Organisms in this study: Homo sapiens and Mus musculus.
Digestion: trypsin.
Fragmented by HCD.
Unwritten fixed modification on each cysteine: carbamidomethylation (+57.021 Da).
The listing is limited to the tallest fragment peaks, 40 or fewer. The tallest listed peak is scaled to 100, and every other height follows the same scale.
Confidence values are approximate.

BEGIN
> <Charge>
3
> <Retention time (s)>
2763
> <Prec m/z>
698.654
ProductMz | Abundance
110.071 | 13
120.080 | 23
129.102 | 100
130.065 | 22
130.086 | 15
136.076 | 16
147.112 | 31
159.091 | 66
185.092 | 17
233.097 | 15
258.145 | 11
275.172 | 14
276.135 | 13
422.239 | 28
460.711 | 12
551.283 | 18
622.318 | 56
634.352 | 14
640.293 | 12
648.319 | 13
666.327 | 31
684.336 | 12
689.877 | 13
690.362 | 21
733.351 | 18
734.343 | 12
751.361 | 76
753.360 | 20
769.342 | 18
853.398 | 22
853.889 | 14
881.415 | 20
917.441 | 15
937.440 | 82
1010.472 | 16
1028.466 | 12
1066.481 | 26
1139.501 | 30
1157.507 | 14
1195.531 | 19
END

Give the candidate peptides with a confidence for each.
EMKPPTSQEEWEAEFQK
Conf.: confident

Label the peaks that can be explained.
147.112 is y1 | 275.172 is y2 | 422.239 is y3 | 551.283 is y4 | 622.318 is y5 | 751.361 is y6 | 937.440 is y7 | 1066.481 is y8 | 1195.531 is y9 | 853.398 is y14^2+ | 917.441 is y15^2+ | 684.336 is b6 | 1028.466 is b9 | 1157.507 is b10 | 129.102 is y1-H2O | 130.086 is y1-NH3 | 258.145 is y2-NH3 | 733.351 is y6-H2O | 734.343 is y6-NH3 | 460.711 is y7-NH3^2+ | 666.327 is b6-H2O | 753.360 is b7-H2O | 881.415 is b8-H2O | 1010.472 is b9-H2O | 1139.501 is b10-H2O | 233.097 is a2 | 276.135 is internal FQ | 640.293 is internal PPTSQE | 120.080 is immonium F | 159.091 is immonium W